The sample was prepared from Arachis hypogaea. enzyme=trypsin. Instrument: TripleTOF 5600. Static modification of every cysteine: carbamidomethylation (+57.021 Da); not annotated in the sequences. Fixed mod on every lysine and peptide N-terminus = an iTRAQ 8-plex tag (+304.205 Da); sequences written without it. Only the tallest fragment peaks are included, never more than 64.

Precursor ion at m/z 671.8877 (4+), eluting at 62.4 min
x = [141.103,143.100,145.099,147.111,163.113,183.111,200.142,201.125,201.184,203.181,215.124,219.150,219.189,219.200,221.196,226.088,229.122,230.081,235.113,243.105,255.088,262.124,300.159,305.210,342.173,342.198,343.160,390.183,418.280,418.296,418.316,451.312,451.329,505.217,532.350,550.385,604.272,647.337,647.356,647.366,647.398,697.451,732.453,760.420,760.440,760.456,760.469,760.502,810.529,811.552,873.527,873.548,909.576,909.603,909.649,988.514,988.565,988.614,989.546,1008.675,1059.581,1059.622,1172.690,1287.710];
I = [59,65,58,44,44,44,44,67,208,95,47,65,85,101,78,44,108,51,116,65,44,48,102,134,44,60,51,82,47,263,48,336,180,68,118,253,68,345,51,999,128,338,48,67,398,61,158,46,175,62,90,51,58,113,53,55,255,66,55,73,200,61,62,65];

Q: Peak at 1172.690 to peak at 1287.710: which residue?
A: The interval measures 115.020 and matches aspartate (D), residue mass 115.027.

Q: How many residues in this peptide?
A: Its length is 18 residues.

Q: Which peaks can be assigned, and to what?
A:
- 451.312: y1
- 550.385: y2
- 697.451: y3
- 810.529: y4
- 909.603: y5
- 1008.675: y6
- 418.296: b1
- 532.350: b2
- 647.366: b3
- 760.456: b4
- 873.527: b5
- 988.565: b6
- 1059.581: b7
- 1172.690: b8
- 1287.710: b9
- 732.453: a4
- 343.160: int(NDL)
- 305.210: intact tag

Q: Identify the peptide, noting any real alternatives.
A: LNDLLDALDFNQVVIFVK
Conf.: high
Competing matches: none